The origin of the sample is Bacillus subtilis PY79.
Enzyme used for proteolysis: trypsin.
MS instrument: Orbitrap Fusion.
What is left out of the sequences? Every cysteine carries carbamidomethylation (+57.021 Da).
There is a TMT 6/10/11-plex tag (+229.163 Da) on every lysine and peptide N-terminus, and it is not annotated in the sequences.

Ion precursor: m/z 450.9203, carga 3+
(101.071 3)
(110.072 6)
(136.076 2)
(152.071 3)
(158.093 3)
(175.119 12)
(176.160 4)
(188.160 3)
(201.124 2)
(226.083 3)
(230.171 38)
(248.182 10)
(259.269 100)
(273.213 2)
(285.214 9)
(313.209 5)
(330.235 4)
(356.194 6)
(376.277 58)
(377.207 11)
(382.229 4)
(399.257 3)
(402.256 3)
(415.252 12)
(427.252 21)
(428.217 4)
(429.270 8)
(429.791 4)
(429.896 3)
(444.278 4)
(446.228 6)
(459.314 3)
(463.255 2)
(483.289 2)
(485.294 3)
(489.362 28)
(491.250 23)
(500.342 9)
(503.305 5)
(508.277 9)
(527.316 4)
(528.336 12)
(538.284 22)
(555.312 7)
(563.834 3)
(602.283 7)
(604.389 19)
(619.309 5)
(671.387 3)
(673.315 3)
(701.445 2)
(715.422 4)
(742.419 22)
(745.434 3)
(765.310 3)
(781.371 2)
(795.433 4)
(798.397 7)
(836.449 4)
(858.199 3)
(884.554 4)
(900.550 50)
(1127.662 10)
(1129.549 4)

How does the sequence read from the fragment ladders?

From precursor m/z 450.9203 and charge 3+, the neutral mass comes to 1349.739 Da.

The y series goes from the C-terminus, and its starting value is water plus a proton (19.018):
y1 376.277: +357.259 = K(+229.16)
y2 489.362: +113.085 = L/I
y3 604.389: +115.027 = D
The gap from the last y ion to the whole peptide (MH+) is 746.36, which corresponds to a stretch that the mass alone does not identify

Series: b; read from: N-terminus; start: a proton (1.007):
b1 377.207: +376.200 = M(+15.99) with the terminal +229.16
b2 491.250: +114.043 = N
b3 619.309: +128.059 = Q

Between the cleavages of b 619.309 and y 604.389, by the precursor mass: 128.06 = Q

M[Oxidation]NQQDIK matches; calculated mass 1349.738 Da. Note that the steps do not separate L from I.

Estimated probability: 99%
Identified fragments: {"y1": 376.277, "cleaved tag": 230.171, "y2": 489.362, "b2": 491.250, "b2-CH4SO": 427.252, "y3": 604.389, "b1": 377.207, "b3-NH3": 602.283, "b3-CH4SO": 555.312, "b5-CH4SO": 798.397, "b3": 619.309, "y4-NH3": 715.422, "imm(Q)": 101.071, "a2": 463.255}